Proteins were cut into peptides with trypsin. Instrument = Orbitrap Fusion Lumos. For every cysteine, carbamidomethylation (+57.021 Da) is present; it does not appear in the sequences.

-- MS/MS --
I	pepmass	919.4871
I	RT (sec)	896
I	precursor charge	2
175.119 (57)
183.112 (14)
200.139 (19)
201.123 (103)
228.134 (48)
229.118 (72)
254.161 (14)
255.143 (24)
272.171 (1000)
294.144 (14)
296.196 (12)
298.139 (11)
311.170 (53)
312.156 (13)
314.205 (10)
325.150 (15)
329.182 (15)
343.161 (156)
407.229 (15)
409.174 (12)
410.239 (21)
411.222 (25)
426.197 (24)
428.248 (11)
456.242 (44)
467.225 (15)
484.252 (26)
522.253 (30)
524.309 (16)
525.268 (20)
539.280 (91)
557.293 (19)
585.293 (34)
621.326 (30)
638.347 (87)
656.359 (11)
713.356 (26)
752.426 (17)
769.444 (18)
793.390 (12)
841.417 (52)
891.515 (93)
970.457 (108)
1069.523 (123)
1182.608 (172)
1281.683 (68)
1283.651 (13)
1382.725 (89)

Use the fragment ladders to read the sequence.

For the precursor at m/z 919.4871 in charge state 2+, the neutral mass is 1836.960 Da.

For the y series, read from the C-terminus and start from water plus a proton (19.018):
y1 175.119: +156.101 = R
y2 272.171: +97.052 = P
y4 484.252: +212.081 = a gap that fits D + P (order open)
y5 585.293: +101.041 = T
y6 713.356: +128.063 = Q
y7 841.417: +128.061 = Q
y8 970.457: +129.040 = E
y9 1069.523: +99.066 = V
y10 1182.608: +113.085 = L/I
y11 1281.683: +99.075 = V
y12 1382.725: +101.042 = T
End of the y ladder to MH+: 455.24 = a gap that this step does not resolve

For the b series, read from the N-terminus and start from a proton (1.007):
b2 229.118: +228.111 = a gap that fits D + L/I, or E + V, or M + P (order open)
b3 343.161: +114.043 = N
b4 456.242: +113.081 = L/I
b5 557.293: +101.051 = T
b6 656.359: +99.066 = V
b7 769.444: +113.085 = L/I

Sequence with mass gaps: <gap 228.111>NLTVLVEQQT<gap 212.081>PR. Each L may be isoleucine.

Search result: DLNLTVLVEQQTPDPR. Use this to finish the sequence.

DL weighs 228.111, for the gap of 228.111.
PD weighs 212.080, for the gap of 212.081.
Peptide mass: 1836.958 Da (calculated).

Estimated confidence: confident, 99%
Peaks accounted for: 175.119 = y1 | 200.139 = internal-LN-CO | 201.123 = a2 | 228.134 = internal-LN | 229.118 = b2 | 254.161 = y2-H2O | 255.143 = y2-NH3 | 272.171 = y2 | 296.196 = internal-LTV-H2O | 311.170 = internal-NLT-H2O | 314.205 = internal-LTV | 325.150 = b3-H2O | 329.182 = internal-NLT | 343.161 = b3 | 428.248 = a4 | 456.242 = b4 | 467.225 = y4-NH3 | 484.252 = y4 | 539.280 = b5-H2O | 557.293 = b5 | 585.293 = y5 | 638.347 = b6-H2O | 656.359 = b6 | 713.356 = y6 | 769.444 = b7 | 841.417 = y7 | 970.457 = y8 | 1069.523 = y9 | 1182.608 = y10 | 1281.683 = y11 | 1382.725 = y12